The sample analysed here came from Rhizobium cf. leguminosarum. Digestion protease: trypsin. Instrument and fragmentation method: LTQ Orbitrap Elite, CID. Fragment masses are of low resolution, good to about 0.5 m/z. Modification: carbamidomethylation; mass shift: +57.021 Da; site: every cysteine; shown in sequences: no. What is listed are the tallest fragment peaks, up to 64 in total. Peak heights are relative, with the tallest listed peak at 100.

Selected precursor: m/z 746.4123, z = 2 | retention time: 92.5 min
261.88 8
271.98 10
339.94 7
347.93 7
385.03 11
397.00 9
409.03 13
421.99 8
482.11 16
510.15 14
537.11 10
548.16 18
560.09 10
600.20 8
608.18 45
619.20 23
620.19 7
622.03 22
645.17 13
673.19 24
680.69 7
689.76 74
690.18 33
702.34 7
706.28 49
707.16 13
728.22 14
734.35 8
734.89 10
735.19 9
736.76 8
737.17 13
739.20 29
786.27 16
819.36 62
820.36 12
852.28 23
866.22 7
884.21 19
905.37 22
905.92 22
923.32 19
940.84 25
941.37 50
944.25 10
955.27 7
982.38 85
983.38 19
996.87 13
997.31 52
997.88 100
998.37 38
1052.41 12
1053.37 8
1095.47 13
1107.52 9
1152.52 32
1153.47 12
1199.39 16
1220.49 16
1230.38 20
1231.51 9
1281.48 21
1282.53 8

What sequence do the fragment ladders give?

Precursor m/z 746.4123, charge 2+, neutral mass 1490.810 Da.

From a start of water plus a proton (19.018), the y ions read from the C-terminal end:
y2 271.98: +252.96 = possibly P + R
y3 385.03: +113.05 = L/I
y4 548.16: +163.13 = Y
y5 619.20: +71.04 = A
y6 706.28: +87.08 = S
y7 819.36: +113.08 = L/I
y8 982.38: +163.02 = Y
y9 1095.47: +113.09 = L/I
y10 1152.52: +57.05 = G
y11 1281.48: +128.96 = E
MH+ minus the last y ion: 210.34 = possibly L/I + P

b series read N-terminus first; origin at a proton (1.007):
b? 339.94: +338.93 = a stretch of undetermined residues
b? 397.00: +57.06 = G
b? 510.15: +113.15 = L/I
b? 673.19: +163.04 = Y
b? 786.27: +113.08 = L/I
b? 944.25: +157.98 = possibly A + S, or G + T
b? 1107.52: +163.27 = Y
b? 1220.49: +112.97 = L/I
What is left from the last b ion to MH+ less water: 253.32 = possibly P + R

These singly charged ions give only part of the sequence: [210.34]EGLYLSAYL[252.96]. Mass does not tell L from I, so L stands for either.

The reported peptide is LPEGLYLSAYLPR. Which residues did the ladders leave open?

LP accounts for the 210.34 gap (calc. 210.137).
PR accounts for the 252.96 gap (calc. 253.154).
Calculated mass 1490.813 Da; observed 1490.810 Da.

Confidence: 0.99
Peak identities: y2 at 271.98; b3 at 339.94; y3 at 385.03; b4 at 397.00; a5 at 482.11; b5 at 510.15; y4 at 548.16; y5 at 619.20; y5 isotope at 620.19; b6 at 673.19; y12-H2O^2+ at 680.69; y12^2+ at 689.76; y6 at 706.28; y6 isotope at 707.16; p-H2O^2+ at 737.17; b7 at 786.27; y7 at 819.36; y7 isotope at 820.36; b9 at 944.25; y8 at 982.38; y8 isotope at 983.38; y9 at 1095.47; b10 at 1107.52; y10 at 1152.52; y10 isotope at 1153.47; b11 at 1220.49; y11 at 1281.48; y11 isotope at 1282.53